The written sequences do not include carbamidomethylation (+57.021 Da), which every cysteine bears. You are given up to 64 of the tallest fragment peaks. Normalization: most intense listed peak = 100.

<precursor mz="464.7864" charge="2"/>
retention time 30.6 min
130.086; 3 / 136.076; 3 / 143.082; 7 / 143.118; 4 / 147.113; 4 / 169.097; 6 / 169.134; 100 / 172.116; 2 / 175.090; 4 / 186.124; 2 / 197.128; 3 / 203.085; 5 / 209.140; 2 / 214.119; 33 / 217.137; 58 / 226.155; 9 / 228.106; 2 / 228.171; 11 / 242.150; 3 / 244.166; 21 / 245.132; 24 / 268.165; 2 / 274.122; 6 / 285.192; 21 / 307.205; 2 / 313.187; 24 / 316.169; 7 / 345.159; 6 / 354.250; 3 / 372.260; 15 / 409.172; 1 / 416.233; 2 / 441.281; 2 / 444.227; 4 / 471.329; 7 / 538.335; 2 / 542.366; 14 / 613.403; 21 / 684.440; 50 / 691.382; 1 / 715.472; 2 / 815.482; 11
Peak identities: y1 +K = 147.113, y2 +P = 244.166, y3 +K = 372.260, y4 +V = 471.329, y5 +A = 542.366, y6 +A = 613.403, y6^2 = 307.205, y7 +A = 684.440, y8 +M = 815.482, b2 +LM = 245.132, b3 +A = 316.169, y1-17 = 130.086, y2-18 = 226.155, y3-18 = 354.250, a2 = 217.137, internal-AA = 143.082, internal-MA-28 = 175.090, internal-MA = 203.085, internal-AAA = 214.119, internal-VK = 228.171, internal-AAV = 242.150, internal-MAA = 274.122, internal-AAAV = 313.187, internal-MAAA = 345.159
Sequence: LMAAAVKPK (confident)
Modified residues: none | Molecular formula: C42H77N11O10S | Monoisotopic mass: 927.5576 Da | Source protein: phosphoribosylformylglycinamidine synthase (KK1_045178, A0A151QUH5) | Species: Cajanus cajan | Residues the ladder does not order: none

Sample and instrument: Sample from Cajanus cajan. Sample conditions: material: leaf. Digestion of the proteins employed trypsin. MS/MS acquired on Q Exactive HF.